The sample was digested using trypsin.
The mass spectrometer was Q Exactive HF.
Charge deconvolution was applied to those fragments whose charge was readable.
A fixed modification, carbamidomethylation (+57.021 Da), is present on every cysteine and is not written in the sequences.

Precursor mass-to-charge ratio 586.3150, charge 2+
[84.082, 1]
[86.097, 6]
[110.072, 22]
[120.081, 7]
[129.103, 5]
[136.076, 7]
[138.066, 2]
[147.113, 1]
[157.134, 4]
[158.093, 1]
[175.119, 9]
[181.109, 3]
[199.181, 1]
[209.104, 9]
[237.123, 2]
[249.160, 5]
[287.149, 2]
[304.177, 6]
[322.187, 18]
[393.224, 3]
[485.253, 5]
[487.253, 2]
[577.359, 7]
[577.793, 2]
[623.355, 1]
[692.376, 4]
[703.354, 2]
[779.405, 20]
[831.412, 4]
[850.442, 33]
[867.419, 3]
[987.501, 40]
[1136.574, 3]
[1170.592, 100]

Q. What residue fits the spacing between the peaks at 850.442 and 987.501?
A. Taking the difference yields 137.059, in agreement with histidine (H), residue mass 137.059.

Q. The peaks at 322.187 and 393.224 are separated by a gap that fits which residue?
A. gap=71.037; residue=alanine (A); residue mass=71.037

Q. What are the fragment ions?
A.
175.119: y1 +R
692.376: y6
779.405: y7 +S
850.442: y8 +A
987.501: y9 +H
322.187: b3 +ALH
393.224: b4 +A
158.093: y1-NH3
485.253: y9-H2O++
304.177: b3-H2O
157.134: a2
181.109: int. HA-CO
209.104: int. HA
86.097: L/I immonium
110.072: H immonium
120.081: F immonium

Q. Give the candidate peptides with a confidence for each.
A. ALHASDAFLAR - 99%

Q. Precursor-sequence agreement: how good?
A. With a calculated m/z of 586.3146, the error comes to +0.8 ppm.

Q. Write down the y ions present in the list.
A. y1, y6, y7, y8 and y9.